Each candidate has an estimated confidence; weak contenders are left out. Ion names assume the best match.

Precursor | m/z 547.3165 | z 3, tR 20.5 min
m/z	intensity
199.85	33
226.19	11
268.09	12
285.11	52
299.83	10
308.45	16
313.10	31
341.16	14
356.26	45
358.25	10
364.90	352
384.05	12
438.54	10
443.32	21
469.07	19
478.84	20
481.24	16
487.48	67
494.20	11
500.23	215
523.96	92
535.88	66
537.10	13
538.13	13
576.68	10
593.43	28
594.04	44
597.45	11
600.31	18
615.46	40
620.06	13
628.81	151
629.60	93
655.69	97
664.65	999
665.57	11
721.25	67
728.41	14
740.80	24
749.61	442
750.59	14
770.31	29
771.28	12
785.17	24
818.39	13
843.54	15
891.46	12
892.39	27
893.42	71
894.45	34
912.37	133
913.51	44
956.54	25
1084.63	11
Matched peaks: a4 = 285.11, b4 = 313.10, y6(2+) = 364.90, y12(3+) = 443.32, y8(2+) = 478.84, y14(3+) = 500.23, y15(3+) = 523.96, y10(2+) = 593.43, y5 = 615.46, y11(2+) = 628.81, y12-H2O(2+) or y12-NH3(2+) = 655.69, y12(2+) = 664.65, y13(2+) = 721.25, y14(2+) = 749.61, y15(2+) = 785.17, b10 = 912.37, b10 isotope = 913.51, y8 = 956.54
Ranking:
#1 AAGIAATKLDIKENPK [almost certain, 99%]
PTMs: none; Elemental formula: C72H126N20O23; Calculated mass: 1638.9305 Da; Error: -1.7 ppm; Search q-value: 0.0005; Protein: Lipoprotein (CLNEO_00350, A0A136WHT5); Stretches of unproven order: T7-K8, L9-D10, K12-K16

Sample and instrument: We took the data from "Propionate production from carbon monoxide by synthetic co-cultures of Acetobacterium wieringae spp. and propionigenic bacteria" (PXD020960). The study's record names Acetobacterium wieringae and Anaerotignum neopropionicum DSM 3847. The sample: strain: Acetobacterium wieringae strain JM + Anaerotignum neopropionicum DSM 3847; material: cell pellet; treatment: carbon monoxide with 20 mM acetate; medium: basal medium with 1 mM formate, 0.1 g/L yeast extract, 20 mM acetate, CO/N2/CO2 (50:30:20) headspace; time: day 15; extract: SDS lysate, in-gel trypsin digest; fraction: gel slice 3. The digestion used trypsin. Data were collected with CID fragmentation on LTQ Orbitrap. Fragment masses are of low resolution, good to about 0.5 m/z.